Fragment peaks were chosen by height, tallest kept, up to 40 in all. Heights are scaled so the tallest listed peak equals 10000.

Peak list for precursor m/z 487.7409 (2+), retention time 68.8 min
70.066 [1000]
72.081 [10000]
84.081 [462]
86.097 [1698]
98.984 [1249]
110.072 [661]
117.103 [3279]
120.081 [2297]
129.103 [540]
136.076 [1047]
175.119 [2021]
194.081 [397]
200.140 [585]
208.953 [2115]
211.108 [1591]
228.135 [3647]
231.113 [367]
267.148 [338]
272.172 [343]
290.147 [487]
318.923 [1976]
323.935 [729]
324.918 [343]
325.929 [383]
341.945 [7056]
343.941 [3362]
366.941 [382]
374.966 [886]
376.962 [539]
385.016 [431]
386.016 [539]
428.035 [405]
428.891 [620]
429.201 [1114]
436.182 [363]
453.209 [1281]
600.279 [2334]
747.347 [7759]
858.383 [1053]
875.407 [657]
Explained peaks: {"72.081": "V immonium", "747.347": "y5", "228.135": "b2", "600.279": "y4", "120.081": "F immonium", "175.119": "y1", "211.108": "b2-NH3", "453.209": "y3", "429.201": "y6-H2O 2+", "858.383": "y6-NH3", "136.076": "Y immonium", "875.407": "y6", "200.140": "a2", "290.147": "y2", "436.182": "y3-NH3"}
Best hit: VQFFYDR
How sure: high
Modifications: none
Calculated mass: 973.4658 Da
Error: +1.5 ppm
Bond coverage: 6 of 6
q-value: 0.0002
Order not shown by the fragments: none

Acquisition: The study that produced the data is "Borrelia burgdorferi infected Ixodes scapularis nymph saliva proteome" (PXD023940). Sample conditions: organism: Ixodes scapularis; material: saliva. Digestion: trypsin. The instrument in this experiment was Q Exactive.